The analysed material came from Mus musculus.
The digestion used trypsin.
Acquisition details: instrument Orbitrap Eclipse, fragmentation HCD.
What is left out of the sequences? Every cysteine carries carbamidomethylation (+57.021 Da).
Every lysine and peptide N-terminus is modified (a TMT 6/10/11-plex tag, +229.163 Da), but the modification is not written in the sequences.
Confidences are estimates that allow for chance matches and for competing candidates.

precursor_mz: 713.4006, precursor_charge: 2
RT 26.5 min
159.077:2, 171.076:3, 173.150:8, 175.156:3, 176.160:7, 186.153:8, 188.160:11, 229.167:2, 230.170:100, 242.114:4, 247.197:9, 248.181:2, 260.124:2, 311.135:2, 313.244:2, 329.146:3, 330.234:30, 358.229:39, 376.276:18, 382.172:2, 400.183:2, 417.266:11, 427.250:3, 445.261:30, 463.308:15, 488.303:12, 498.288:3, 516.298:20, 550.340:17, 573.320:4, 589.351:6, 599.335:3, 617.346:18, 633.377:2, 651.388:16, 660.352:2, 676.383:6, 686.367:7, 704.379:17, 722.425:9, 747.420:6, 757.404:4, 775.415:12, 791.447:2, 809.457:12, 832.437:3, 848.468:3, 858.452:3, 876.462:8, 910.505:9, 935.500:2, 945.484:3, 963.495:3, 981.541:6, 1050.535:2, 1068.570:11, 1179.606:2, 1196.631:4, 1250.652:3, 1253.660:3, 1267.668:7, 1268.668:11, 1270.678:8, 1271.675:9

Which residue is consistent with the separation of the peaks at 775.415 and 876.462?
Observed 101.047, residue mass 101.048, matched to threonine (T).

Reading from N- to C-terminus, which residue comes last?
K, lysine.

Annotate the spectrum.
230.17 is tag ion, 358.23 is b1, 330.23 is a1, 445.26 is b2, 516.30 is b3, 617.35 is b4, 376.28 is y1, 550.34 is y3, 704.38 is b5, 651.39 is y4, 463.31 is y2, 809.46 is y6, 775.42 is b6, 488.30 is a3, 417.27 is a2, 1068.57 is y9, 722.43 is y5, 910.51 is y7, 876.46 is b7, 686.37 is b5-H2O, 589.35 is a4, 676.38 is a5, 747.42 is a6, 981.54 is y8, 757.40 is b6-H2O, 242.11 is int(SAT-H2O), 498.29 is b3-H2O, 427.25 is b2-H2O, 963.50 is b8, 945.48 is b8-H2O, 848.47 is a7, 599.34 is b4-H2O, 858.45 is b7-H2O, 260.12 is int(SAT), 935.50 is a8, 1050.54 is b9, 791.45 is y6-H2O, 633.38 is y4-H2O, 159.08 is int(SA)

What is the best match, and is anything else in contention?
QSATSATSSK
Confidence: 99%
Also possible: -

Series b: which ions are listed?
b1, b2, b3, b4, b5, b6, b7, b8 and b9.

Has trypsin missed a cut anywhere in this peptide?
The peptide contains none.